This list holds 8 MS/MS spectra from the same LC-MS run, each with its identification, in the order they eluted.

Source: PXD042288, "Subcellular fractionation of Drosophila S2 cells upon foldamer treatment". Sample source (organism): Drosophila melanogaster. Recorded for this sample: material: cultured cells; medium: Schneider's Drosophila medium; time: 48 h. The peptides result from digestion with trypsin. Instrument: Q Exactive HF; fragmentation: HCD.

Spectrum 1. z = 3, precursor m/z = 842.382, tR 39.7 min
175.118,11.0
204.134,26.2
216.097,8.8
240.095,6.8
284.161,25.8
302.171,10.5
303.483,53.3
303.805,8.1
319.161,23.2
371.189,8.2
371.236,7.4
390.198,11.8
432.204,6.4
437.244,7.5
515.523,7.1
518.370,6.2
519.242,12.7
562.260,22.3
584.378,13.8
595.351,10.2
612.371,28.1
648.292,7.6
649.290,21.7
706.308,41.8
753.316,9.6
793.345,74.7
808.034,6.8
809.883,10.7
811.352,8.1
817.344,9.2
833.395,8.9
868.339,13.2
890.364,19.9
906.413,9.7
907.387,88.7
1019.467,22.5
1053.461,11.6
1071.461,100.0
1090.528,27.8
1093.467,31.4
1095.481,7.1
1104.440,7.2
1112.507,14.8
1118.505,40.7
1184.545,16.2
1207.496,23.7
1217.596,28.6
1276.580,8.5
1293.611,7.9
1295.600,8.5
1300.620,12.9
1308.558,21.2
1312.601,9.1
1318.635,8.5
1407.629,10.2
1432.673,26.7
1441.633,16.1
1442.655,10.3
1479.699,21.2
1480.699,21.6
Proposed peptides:
#1 STIYTGSHDGVVTNWNSGSGTNDR | 0.90
Ions assigned:
175.118,11.0 [y1]
204.134,26.2 [unknown]
216.097,8.8 [TN internal]
240.095,6.8 [unknown]
284.161,25.8 [b3-H2O]
302.171,10.5 [b3]
303.483,53.3 [unknown]
303.805,8.1 [unknown]
319.161,23.2 [unknown]
371.189,8.2 [unknown]
371.236,7.4 [unknown]
390.198,11.8 [unknown]
432.204,6.4 [unknown]
437.244,7.5 [unknown]
515.523,7.1 [unknown]
518.370,6.2 [unknown]
519.242,12.7 [unknown]
562.260,22.3 [y5]
584.378,13.8 [unknown]
595.351,10.2 [unknown]
612.371,28.1 [unknown]
648.292,7.6 [unknown]
649.290,21.7 [y6]
706.308,41.8 [y7]
753.316,9.6 [unknown]
793.345,74.7 [y8]
808.034,6.8 [unknown]
809.883,10.7 [b15(2+)]
811.352,8.1 [unknown]
817.344,9.2 [unknown]
833.395,8.9 [unknown]
868.339,13.2 [unknown]
890.364,19.9 [y9-NH3]
906.413,9.7 [unknown]
907.387,88.7 [y9]
1019.467,22.5 [unknown]
1053.461,11.6 [unknown]
1071.461,100.0 [unknown]
1090.528,27.8 [unknown]
1093.467,31.4 [y10]
1095.481,7.1 [unknown]
1104.440,7.2 [unknown]
1112.507,14.8 [unknown]
1118.505,40.7 [b11]
1184.545,16.2 [unknown]
1207.496,23.7 [y11]
1217.596,28.6 [b12]
1276.580,8.5 [unknown]
1293.611,7.9 [unknown]
1295.600,8.5 [unknown]
1300.620,12.9 [b13-H2O]
1308.558,21.2 [y12]
1312.601,9.1 [unknown]
1318.635,8.5 [b13]
1407.629,10.2 [y13]
1432.673,26.7 [b14]
1441.633,16.1 [unknown]
1442.655,10.3 [unknown]
1479.699,21.2 [unknown]
1480.699,21.6 [unknown]

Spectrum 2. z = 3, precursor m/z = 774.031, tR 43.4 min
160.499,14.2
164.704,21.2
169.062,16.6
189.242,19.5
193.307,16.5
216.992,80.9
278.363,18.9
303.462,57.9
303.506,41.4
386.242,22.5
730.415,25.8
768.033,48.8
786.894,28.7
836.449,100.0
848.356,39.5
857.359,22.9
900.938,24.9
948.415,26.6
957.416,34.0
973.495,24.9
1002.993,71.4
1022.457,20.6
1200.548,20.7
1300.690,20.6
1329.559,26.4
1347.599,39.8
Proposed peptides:
#1 EGEGFEVNREAEHGGDVTFLK | 0.90
Ions assigned:
160.499,14.2 [unknown]
164.704,21.2 [unknown]
169.062,16.6 [b2-H2O]
189.242,19.5 [unknown]
193.307,16.5 [unknown]
216.992,80.9 [unknown]
278.363,18.9 [unknown]
303.462,57.9 [unknown]
303.506,41.4 [unknown]
386.242,22.5 [unknown]
730.415,25.8 [unknown]
768.033,48.8 [precursor-H2O(3+)]
786.894,28.7 [y14(2+)]
836.449,100.0 [y8]
848.356,39.5 [b16-H2O(2+)]
857.359,22.9 [b16(2+)]
900.938,24.9 [y16(2+)]
948.415,26.6 [b18-H2O(2+)]
957.416,34.0 [b18(2+)]
973.495,24.9 [y9]
1002.993,71.4 [y18(2+)]
1022.457,20.6 [unknown]
1200.548,20.7 [b11-H2O]
1300.690,20.6 [unknown]
1329.559,26.4 [b12-H2O]
1347.599,39.8 [b12]

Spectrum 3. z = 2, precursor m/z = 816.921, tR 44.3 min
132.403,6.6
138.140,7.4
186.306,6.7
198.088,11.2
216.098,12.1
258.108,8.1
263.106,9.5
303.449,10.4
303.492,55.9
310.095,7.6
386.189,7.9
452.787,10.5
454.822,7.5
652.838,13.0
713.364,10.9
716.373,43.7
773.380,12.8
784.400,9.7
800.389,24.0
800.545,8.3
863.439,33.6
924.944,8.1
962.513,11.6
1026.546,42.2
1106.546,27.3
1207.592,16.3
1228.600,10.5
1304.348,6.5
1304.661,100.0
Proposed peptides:
#1 GGTLPTGSVFPTSQQR | 0.90
Ions assigned:
132.403,6.6 [unknown]
138.140,7.4 [unknown]
186.306,6.7 [unknown]
198.088,11.2 [b3-H2O]
216.098,12.1 [b3]
258.108,8.1 [unknown]
263.106,9.5 [unknown]
303.449,10.4 [unknown]
303.492,55.9 [unknown]
310.095,7.6 [unknown]
386.189,7.9 [unknown]
452.787,10.5 [unknown]
454.822,7.5 [unknown]
652.838,13.0 [y12(2+)]
713.364,10.9 [unknown]
716.373,43.7 [y6]
773.380,12.8 [unknown]
784.400,9.7 [unknown]
800.389,24.0 [unknown]
800.545,8.3 [unknown]
863.439,33.6 [y7]
924.944,8.1 [unknown]
962.513,11.6 [y8]
1026.546,42.2 [unknown]
1106.546,27.3 [y10]
1207.592,16.3 [y11]
1228.600,10.5 [unknown]
1304.348,6.5 [unknown]
1304.661,100.0 [y12]

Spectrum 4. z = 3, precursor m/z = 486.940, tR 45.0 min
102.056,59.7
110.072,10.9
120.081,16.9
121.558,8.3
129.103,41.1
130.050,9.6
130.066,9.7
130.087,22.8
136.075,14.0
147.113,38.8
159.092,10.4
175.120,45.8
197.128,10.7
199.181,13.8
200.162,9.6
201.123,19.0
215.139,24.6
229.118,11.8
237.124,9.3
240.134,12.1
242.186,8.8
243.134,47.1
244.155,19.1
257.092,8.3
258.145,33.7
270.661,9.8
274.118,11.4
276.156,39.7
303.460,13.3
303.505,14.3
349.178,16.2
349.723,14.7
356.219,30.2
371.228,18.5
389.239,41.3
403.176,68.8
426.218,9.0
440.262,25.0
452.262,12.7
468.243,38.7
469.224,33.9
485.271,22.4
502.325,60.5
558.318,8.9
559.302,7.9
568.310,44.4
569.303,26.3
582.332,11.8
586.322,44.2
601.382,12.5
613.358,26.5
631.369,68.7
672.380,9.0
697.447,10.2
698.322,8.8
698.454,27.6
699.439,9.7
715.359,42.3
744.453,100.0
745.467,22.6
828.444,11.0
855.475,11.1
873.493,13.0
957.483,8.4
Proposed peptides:
#1 KLENTELELLEK | 0.99
Ions assigned:
102.056,59.7 [imm(E)]
110.072,10.9 [unknown]
120.081,16.9 [unknown]
121.558,8.3 [unknown]
129.103,41.1 [y1-H2O]
130.050,9.6 [unknown]
130.066,9.7 [y2-NH3(2+)]
130.087,22.8 [y1-NH3]
136.075,14.0 [unknown]
147.113,38.8 [y1]
159.092,10.4 [unknown]
175.120,45.8 [unknown]
197.128,10.7 [unknown]
199.181,13.8 [unknown]
200.162,9.6 [unknown]
201.123,19.0 [unknown]
215.139,24.6 [LE-CO internal]
229.118,11.8 [unknown]
237.124,9.3 [unknown]
240.134,12.1 [unknown]
242.186,8.8 [b2]
243.134,47.1 [LE internal]
244.155,19.1 [unknown]
257.092,8.3 [unknown]
258.145,33.7 [y2-H2O]
270.661,9.8 [unknown]
274.118,11.4 [unknown]
276.156,39.7 [y2]
303.460,13.3 [unknown]
303.505,14.3 [unknown]
349.178,16.2 [b6-H2O(2+)]
349.723,14.7 [unknown]
356.219,30.2 [LEL internal]
371.228,18.5 [b3]
389.239,41.3 [y3]
403.176,68.8 [unknown]
426.218,9.0 [unknown]
440.262,25.0 [unknown]
452.262,12.7 [unknown]
468.243,38.7 [b4-NH3]
469.224,33.9 [unknown]
485.271,22.4 [b4]
502.325,60.5 [y4]
558.318,8.9 [unknown]
559.302,7.9 [unknown]
568.310,44.4 [b5-H2O]
569.303,26.3 [b5-NH3]
582.332,11.8 [unknown]
586.322,44.2 [b5]
601.382,12.5 [unknown]
613.358,26.5 [y5-H2O]
631.369,68.7 [y5]
672.380,9.0 [unknown]
697.447,10.2 [unknown]
698.322,8.8 [b6-NH3]
698.454,27.6 [unknown]
699.439,9.7 [unknown]
715.359,42.3 [b6]
744.453,100.0 [y6]
745.467,22.6 [unknown]
828.444,11.0 [b7]
855.475,11.1 [y7-H2O]
873.493,13.0 [y7]
957.483,8.4 [b8]

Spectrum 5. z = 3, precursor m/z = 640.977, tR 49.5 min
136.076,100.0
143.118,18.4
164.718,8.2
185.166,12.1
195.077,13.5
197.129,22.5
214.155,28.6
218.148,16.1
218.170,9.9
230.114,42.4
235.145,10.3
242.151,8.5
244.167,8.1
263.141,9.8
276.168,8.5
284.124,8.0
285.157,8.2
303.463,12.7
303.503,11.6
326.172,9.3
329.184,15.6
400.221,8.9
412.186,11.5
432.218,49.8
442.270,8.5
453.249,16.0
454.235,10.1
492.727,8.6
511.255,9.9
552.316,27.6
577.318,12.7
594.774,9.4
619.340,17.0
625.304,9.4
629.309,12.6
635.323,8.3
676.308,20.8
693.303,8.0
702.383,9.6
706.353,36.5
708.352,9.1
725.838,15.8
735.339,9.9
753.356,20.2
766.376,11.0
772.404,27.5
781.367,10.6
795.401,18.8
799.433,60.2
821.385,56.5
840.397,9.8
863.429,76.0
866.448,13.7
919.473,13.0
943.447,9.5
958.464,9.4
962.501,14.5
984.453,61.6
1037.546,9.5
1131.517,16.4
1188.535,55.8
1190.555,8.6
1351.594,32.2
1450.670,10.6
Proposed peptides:
#1 QITQVYGFYDEC[+58.0055]LRK | 0.90
Ions assigned:
136.076,100.0 [imm(Y)]
143.118,18.4 [unknown]
164.718,8.2 [unknown]
185.166,12.1 [unknown]
195.077,13.5 [unknown]
197.129,22.5 [unknown]
214.155,28.6 [a2]
218.148,16.1 [unknown]
218.170,9.9 [unknown]
230.114,42.4 [TQ internal]
235.145,10.3 [VY-CO internal]
242.151,8.5 [b2]
244.167,8.1 [unknown]
263.141,9.8 [VY internal]
276.168,8.5 [unknown]
284.124,8.0 [unknown]
285.157,8.2 [unknown]
303.463,12.7 [unknown]
303.503,11.6 [unknown]
326.172,9.3 [b3-NH3]
329.184,15.6 [TQV internal]
400.221,8.9 [unknown]
412.186,11.5 [unknown]
432.218,49.8 [unknown]
442.270,8.5 [ITQV internal]
453.249,16.0 [b4-H2O]
454.235,10.1 [b4-NH3]
492.727,8.6 [y7(2+)]
511.255,9.9 [unknown]
552.316,27.6 [b5-H2O]
577.318,12.7 [y4]
594.774,9.4 [y9(2+)]
619.340,17.0 [unknown]
625.304,9.4 [unknown]
629.309,12.6 [unknown]
635.323,8.3 [unknown]
676.308,20.8 [y10(2+)]
693.303,8.0 [unknown]
702.383,9.6 [unknown]
706.353,36.5 [y5]
708.352,9.1 [unknown]
725.838,15.8 [y11(2+)]
735.339,9.9 [unknown]
753.356,20.2 [unknown]
766.376,11.0 [unknown]
772.404,27.5 [b7-H2O]
781.367,10.6 [y12-NH3(2+)]
795.401,18.8 [unknown]
799.433,60.2 [unknown]
821.385,56.5 [y6]
840.397,9.8 [y13(2+)]
863.429,76.0 [unknown]
866.448,13.7 [unknown]
919.473,13.0 [b8-H2O]
943.447,9.5 [unknown]
958.464,9.4 [unknown]
962.501,14.5 [unknown]
984.453,61.6 [y7]
1037.546,9.5 [unknown]
1131.517,16.4 [y8]
1188.535,55.8 [y9]
1190.555,8.6 [unknown]
1351.594,32.2 [y10]
1450.670,10.6 [y11]

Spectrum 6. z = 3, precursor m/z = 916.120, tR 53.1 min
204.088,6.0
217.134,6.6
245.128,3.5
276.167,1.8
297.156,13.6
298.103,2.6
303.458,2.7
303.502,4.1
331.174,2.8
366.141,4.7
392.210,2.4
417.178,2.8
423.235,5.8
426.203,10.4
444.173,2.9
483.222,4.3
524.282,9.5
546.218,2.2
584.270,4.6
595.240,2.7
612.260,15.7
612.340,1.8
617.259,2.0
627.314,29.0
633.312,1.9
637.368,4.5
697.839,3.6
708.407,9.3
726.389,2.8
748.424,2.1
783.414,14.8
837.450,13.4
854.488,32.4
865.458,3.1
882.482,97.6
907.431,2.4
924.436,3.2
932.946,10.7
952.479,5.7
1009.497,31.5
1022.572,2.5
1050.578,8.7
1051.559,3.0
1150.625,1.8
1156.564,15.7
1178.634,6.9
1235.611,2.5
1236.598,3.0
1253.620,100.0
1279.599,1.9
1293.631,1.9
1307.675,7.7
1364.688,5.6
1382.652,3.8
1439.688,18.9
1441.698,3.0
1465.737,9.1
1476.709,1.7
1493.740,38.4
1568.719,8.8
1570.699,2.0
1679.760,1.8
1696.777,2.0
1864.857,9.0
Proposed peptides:
#1 SSRPALNGVPAQEGEPFGDEALTFTR | 0.99
Ions assigned:
204.088,6.0 [unknown]
217.134,6.6 [PF-CO internal]
245.128,3.5 [PF internal]
276.167,1.8 [y2]
297.156,13.6 [PAQ internal]
298.103,2.6 [unknown]
303.458,2.7 [unknown]
303.502,4.1 [unknown]
331.174,2.8 [b3]
366.141,4.7 [unknown]
392.210,2.4 [b8(2+)]
417.178,2.8 [PFGD internal]
423.235,5.8 [y3]
426.203,10.4 [unknown]
444.173,2.9 [QEGE internal]
483.222,4.3 [PAQEG internal]
524.282,9.5 [y4]
546.218,2.2 [PFGDE internal]
584.270,4.6 [unknown]
595.240,2.7 [unknown]
612.260,15.7 [PAQEGE internal]
612.340,1.8 [b6]
617.259,2.0 [PFGDEA internal]
627.314,29.0 [y11(2+)]
633.312,1.9 [unknown]
637.368,4.5 [y5]
697.839,3.6 [unknown]
708.407,9.3 [y6]
726.389,2.8 [b7]
748.424,2.1 [unknown]
783.414,14.8 [b8]
837.450,13.4 [y7]
854.488,32.4 [a9]
865.458,3.1 [b9-NH3]
882.482,97.6 [b9]
907.431,2.4 [unknown]
924.436,3.2 [y17-NH3(2+)]
932.946,10.7 [y17(2+)]
952.479,5.7 [y8]
1009.497,31.5 [y9]
1022.572,2.5 [a11]
1050.578,8.7 [b11]
1051.559,3.0 [unknown]
1150.625,1.8 [unknown]
1156.564,15.7 [y10]
1178.634,6.9 [b12]
1235.611,2.5 [y11-H2O]
1236.598,3.0 [y11-NH3]
1253.620,100.0 [y11]
1279.599,1.9 [unknown]
1293.631,1.9 [unknown]
1307.675,7.7 [b13]
1364.688,5.6 [b14]
1382.652,3.8 [y12]
1439.688,18.9 [y13]
1441.698,3.0 [unknown]
1465.737,9.1 [a15]
1476.709,1.7 [b15-NH3]
1493.740,38.4 [b15]
1568.719,8.8 [y14]
1570.699,2.0 [unknown]
1679.760,1.8 [y15-NH3]
1696.777,2.0 [y15]
1864.857,9.0 [y17]

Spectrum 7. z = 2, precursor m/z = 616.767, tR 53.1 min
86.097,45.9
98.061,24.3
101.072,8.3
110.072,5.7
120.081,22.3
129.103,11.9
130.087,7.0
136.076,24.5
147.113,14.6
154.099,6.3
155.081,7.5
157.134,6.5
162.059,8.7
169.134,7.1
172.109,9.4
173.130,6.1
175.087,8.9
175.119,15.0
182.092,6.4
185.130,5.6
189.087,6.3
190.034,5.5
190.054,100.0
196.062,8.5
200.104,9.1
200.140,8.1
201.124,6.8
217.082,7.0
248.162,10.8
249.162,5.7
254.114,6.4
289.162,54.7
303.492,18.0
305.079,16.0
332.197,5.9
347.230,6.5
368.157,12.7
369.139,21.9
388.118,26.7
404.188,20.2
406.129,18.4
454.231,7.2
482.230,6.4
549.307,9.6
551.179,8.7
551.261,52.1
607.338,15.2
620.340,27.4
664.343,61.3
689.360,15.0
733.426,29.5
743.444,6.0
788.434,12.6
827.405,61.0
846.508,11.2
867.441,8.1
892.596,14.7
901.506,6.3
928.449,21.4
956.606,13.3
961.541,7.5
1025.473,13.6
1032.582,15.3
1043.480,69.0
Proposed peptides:
#1 [Acetyl]-M[Oxidation]DTYLFDGGR | 0.99
Ions assigned:
86.097,45.9 [imm(L/I)]
98.061,24.3 [unknown]
101.072,8.3 [unknown]
110.072,5.7 [unknown]
120.081,22.3 [imm(F)]
129.103,11.9 [unknown]
130.087,7.0 [unknown]
136.076,24.5 [imm(Y)]
147.113,14.6 [unknown]
154.099,6.3 [unknown]
155.081,7.5 [unknown]
157.134,6.5 [unknown]
162.059,8.7 [a1]
169.134,7.1 [unknown]
172.109,9.4 [unknown]
173.130,6.1 [unknown]
175.087,8.9 [unknown]
175.119,15.0 [y1]
182.092,6.4 [unknown]
185.130,5.6 [unknown]
189.087,6.3 [DT-CO internal]
190.034,5.5 [unknown]
190.054,100.0 [b1]
196.062,8.5 [unknown]
200.104,9.1 [unknown]
200.140,8.1 [unknown]
201.124,6.8 [unknown]
217.082,7.0 [DT internal]
248.162,10.8 [unknown]
249.162,5.7 [unknown]
254.114,6.4 [unknown]
289.162,54.7 [y3]
303.492,18.0 [unknown]
305.079,16.0 [b2]
332.197,5.9 [unknown]
347.230,6.5 [unknown]
368.157,12.7 [unknown]
369.139,21.9 [unknown]
388.118,26.7 [b3-H2O]
404.188,20.2 [y4]
406.129,18.4 [b3]
454.231,7.2 [unknown]
482.230,6.4 [unknown]
549.307,9.6 [unknown]
551.179,8.7 [b4-H2O]
551.261,52.1 [y5]
607.338,15.2 [unknown]
620.340,27.4 [unknown]
664.343,61.3 [y6]
689.360,15.0 [unknown]
733.426,29.5 [unknown]
743.444,6.0 [unknown]
788.434,12.6 [unknown]
827.405,61.0 [y7]
846.508,11.2 [unknown]
867.441,8.1 [unknown]
892.596,14.7 [unknown]
901.506,6.3 [unknown]
928.449,21.4 [y8]
956.606,13.3 [unknown]
961.541,7.5 [unknown]
1025.473,13.6 [y9-H2O]
1032.582,15.3 [unknown]
1043.480,69.0 [y9]

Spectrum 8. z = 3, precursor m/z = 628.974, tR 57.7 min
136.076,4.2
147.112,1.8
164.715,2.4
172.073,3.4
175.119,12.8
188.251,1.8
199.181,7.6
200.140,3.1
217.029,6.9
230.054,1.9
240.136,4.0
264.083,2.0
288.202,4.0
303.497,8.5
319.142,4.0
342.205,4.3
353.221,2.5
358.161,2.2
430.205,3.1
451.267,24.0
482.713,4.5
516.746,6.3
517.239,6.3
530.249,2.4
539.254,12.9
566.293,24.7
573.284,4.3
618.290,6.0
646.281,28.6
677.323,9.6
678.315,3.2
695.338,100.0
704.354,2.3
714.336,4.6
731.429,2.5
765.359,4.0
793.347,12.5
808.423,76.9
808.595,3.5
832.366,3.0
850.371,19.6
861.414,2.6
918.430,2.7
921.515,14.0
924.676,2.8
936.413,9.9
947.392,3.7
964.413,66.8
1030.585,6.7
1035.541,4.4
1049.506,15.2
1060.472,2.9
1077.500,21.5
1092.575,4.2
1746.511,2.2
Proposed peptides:
#1 SREGSEFGNLIEDYIR | 0.99
Ions assigned:
136.076,4.2 [imm(Y)]
147.112,1.8 [unknown]
164.715,2.4 [unknown]
172.073,3.4 [GN internal]
175.119,12.8 [y1]
188.251,1.8 [unknown]
199.181,7.6 [unknown]
200.140,3.1 [unknown]
217.029,6.9 [unknown]
230.054,1.9 [unknown]
240.136,4.0 [unknown]
264.083,2.0 [unknown]
288.202,4.0 [y2]
303.497,8.5 [unknown]
319.142,4.0 [FGN internal]
342.205,4.3 [unknown]
353.221,2.5 [unknown]
358.161,2.2 [IED internal]
430.205,3.1 [b4]
451.267,24.0 [y3]
482.713,4.5 [b9(2+)]
516.746,6.3 [unknown]
517.239,6.3 [b5]
530.249,2.4 [b10-H2O(2+)]
539.254,12.9 [b10(2+)]
566.293,24.7 [y4]
573.284,4.3 [unknown]
618.290,6.0 [a6]
646.281,28.6 [b6]
677.323,9.6 [y5-H2O]
678.315,3.2 [y5-NH3]
695.338,100.0 [y5]
704.354,2.3 [unknown]
714.336,4.6 [unknown]
731.429,2.5 [unknown]
765.359,4.0 [a7]
793.347,12.5 [b7]
808.423,76.9 [y6]
808.595,3.5 [unknown]
832.366,3.0 [b8-H2O]
850.371,19.6 [b8]
861.414,2.6 [unknown]
918.430,2.7 [unknown]
921.515,14.0 [y7]
924.676,2.8 [unknown]
936.413,9.9 [unknown]
947.392,3.7 [b9-NH3]
964.413,66.8 [b9]
1030.585,6.7 [unknown]
1035.541,4.4 [y8]
1049.506,15.2 [a10]
1060.472,2.9 [b10-NH3]
1077.500,21.5 [b10]
1092.575,4.2 [y9]
1746.511,2.2 [unknown]